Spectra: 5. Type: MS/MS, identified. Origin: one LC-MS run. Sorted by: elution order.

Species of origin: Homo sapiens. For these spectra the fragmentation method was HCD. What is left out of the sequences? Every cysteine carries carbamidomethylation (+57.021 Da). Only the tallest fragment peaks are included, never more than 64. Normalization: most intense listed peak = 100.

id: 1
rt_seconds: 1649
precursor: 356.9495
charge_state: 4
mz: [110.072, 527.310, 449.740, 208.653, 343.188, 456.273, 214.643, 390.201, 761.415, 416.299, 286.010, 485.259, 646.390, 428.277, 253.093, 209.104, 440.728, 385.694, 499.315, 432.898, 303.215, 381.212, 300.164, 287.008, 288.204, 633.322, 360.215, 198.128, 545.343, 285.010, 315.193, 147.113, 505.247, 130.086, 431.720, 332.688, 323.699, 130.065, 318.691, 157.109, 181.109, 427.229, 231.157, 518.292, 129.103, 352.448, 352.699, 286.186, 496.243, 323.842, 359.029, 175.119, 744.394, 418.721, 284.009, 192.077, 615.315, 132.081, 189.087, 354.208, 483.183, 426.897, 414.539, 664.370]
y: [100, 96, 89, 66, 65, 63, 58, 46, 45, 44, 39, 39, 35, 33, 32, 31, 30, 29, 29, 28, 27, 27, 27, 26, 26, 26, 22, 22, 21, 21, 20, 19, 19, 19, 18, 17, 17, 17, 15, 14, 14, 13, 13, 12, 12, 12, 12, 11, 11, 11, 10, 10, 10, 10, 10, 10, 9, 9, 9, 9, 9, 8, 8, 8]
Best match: RWIAHDTEIRK 99%
Matched peaks: 110.072 immonium H, 129.103 y1-H2O, 130.086 y1-NH3, 147.113 y1, 181.109 AH-CO internal, 208.653 y3++, 209.104 AH internal, 253.093 HD internal, 286.186 y2-NH3, 300.164 y7+++, 303.215 y2, 315.193 a2, 323.699 y5++, 323.842 y8+++, 332.688 b5++, 343.188 b2, 352.448 prec-H2O++++, 352.699 prec-H2O++++ M+1, 381.212 y6++, 390.201 b6++, 416.299 y3, 426.897 b10+++, 428.277 a3, 431.720 b7-H2O++, 440.728 b7++, 449.740 y7++, 456.273 b3, 483.183 HDTE internal, 485.259 y8++, 496.243 b8-H2O++, 499.315 a4, 505.247 b8++, 527.310 b4, 545.343 y4, 646.390 y5, 664.370 b5, 744.394 y6-NH3, 761.415 y6

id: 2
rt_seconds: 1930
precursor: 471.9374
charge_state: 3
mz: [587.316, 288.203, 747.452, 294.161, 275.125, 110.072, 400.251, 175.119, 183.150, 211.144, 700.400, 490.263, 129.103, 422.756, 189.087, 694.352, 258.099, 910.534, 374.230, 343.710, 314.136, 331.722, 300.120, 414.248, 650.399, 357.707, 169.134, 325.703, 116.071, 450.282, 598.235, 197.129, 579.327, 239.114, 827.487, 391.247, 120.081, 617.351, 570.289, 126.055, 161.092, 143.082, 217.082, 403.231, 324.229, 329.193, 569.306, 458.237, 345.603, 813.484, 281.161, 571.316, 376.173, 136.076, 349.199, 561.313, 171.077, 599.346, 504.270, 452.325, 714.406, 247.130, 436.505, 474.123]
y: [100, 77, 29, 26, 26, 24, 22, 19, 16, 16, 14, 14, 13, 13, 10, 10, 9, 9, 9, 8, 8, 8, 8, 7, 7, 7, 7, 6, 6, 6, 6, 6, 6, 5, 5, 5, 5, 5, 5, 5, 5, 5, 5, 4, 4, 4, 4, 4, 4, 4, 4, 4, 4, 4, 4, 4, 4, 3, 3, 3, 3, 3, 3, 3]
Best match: HHTKPLLPSDLR 99%
Matched peaks: 110.072 immonium H, 175.119 y1, 183.150 PL-CO internal, 211.144 PL internal, 239.114 HT internal, 247.130 a2, 275.125 b2, 288.203 y2, 294.161 y5++, 300.120 PSD internal, 324.229 PLL internal, 357.707 b6++, 376.173 b3, 403.231 y3, 414.248 b7++, 452.325 KPLL internal, 490.263 y4, 504.270 b4, 569.306 y5-H2O, 570.289 y5-NH3, 587.316 y5, 700.400 y6, 714.406 b6, 813.484 y7, 827.487 b7, 910.534 y8

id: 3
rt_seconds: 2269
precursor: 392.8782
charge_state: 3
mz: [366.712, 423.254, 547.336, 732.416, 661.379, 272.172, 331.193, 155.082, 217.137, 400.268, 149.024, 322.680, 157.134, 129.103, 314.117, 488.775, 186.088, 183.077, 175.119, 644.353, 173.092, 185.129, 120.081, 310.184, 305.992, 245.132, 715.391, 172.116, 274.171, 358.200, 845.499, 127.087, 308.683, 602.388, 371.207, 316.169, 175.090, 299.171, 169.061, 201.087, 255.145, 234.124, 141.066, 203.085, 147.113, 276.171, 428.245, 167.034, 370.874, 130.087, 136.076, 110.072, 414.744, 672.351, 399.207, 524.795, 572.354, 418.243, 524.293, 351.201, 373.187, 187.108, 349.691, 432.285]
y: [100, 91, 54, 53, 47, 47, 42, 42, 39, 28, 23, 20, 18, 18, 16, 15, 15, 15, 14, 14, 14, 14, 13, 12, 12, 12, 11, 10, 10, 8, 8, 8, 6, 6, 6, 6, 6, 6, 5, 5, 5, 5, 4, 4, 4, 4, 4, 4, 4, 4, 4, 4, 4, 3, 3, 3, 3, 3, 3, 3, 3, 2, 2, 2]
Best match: EAMLANFKPR 99%
Matched peaks: 120.081 immonium F, 157.134 LA-CO internal, 173.092 a2, 175.090 AM-CO internal, 175.119 y1, 183.077 b2-H2O, 185.129 LA internal, 186.088 AN internal, 201.087 b2, 203.085 AM internal, 217.137 ML-CO internal, 245.132 ML internal, 255.145 y2-NH3, 272.172 y2, 274.171 y4++, 276.171 FK internal, 299.171 LAN internal, 314.117 b3-H2O, 316.169 AML internal, 322.680 y5-NH3++, 331.193 y5++, 358.200 y6-NH3++, 366.712 y6++, 400.268 y3, 414.744 y7-NH3++, 423.254 y7++, 488.775 y8++, 524.293 y9++, 524.795 y9++ M+1, 547.336 y4, 644.353 y5-NH3, 661.379 y5, 715.391 y6-NH3, 732.416 y6, 845.499 y7

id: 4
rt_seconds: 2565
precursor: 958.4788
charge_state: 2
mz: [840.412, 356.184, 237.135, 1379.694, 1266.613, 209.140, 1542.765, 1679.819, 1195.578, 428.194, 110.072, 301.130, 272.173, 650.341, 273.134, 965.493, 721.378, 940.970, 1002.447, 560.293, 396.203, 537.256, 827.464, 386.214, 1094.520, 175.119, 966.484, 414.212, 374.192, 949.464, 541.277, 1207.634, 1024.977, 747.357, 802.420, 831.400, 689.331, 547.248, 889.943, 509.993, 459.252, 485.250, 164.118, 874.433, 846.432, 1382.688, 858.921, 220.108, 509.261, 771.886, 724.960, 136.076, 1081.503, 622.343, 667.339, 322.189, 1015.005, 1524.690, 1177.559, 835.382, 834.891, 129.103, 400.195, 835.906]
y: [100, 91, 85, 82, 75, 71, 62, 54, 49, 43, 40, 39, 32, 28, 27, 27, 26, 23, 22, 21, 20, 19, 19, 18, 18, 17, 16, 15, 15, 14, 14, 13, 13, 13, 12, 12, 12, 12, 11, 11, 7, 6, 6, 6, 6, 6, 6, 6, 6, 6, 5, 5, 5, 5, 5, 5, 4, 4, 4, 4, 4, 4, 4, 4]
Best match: HVHYLATEYLETHFR 99%
Matched peaks: 110.072 immonium H, 136.076 immonium Y, 175.119 y1, 209.140 a2, 237.135 b2, 273.134 HY-CO internal, 301.130 HY internal, 322.189 y2, 356.184 b3-H2O, 374.192 b3, 400.195 VHY internal, 414.212 HYL internal, 459.252 y3, 485.250 HYLA internal, 509.261 a4, 537.256 b4, 560.293 y4, 622.343 a5, 650.341 b5, 689.331 y5, 721.378 b6, 771.886 y12++, 802.420 y6, 831.400 y13-H2O++, 840.412 y13++, 889.943 y14++, 949.464 prec-H2O++, 965.493 y7, 1094.520 y8, 1177.559 y9-H2O, 1195.578 y9, 1266.613 y10, 1379.694 y11, 1542.765 y12, 1679.819 y13

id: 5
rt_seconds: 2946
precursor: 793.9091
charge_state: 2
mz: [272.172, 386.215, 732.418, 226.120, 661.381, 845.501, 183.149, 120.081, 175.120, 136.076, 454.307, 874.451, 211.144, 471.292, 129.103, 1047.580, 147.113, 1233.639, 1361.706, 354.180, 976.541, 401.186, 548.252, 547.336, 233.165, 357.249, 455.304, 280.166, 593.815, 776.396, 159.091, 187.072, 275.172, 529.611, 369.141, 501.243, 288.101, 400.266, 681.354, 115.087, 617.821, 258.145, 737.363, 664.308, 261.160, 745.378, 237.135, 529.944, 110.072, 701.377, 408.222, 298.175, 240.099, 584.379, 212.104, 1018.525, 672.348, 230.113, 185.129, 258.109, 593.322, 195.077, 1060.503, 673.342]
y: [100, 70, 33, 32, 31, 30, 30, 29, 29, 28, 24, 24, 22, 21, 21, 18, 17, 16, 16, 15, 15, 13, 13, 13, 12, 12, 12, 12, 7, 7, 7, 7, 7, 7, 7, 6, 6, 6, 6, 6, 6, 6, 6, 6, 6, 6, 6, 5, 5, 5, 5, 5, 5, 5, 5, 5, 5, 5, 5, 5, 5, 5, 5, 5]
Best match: PQQGEAMLANFKPR 99%
Matched peaks: 120.081 immonium F, 175.120 y1, 185.129 LA internal, 187.072 GE internal, 226.120 b2, 240.099 GEA-H2O internal, 258.109 GEA internal, 272.172 y2, 354.180 b3, 400.266 y3, 547.336 y4, 661.381 y5, 672.348 y12-H2O++, 681.354 y12++, 732.418 y6, 745.378 y13++, 845.501 y7, 976.541 y8, 1047.580 y9, 1233.639 y11, 1361.706 y12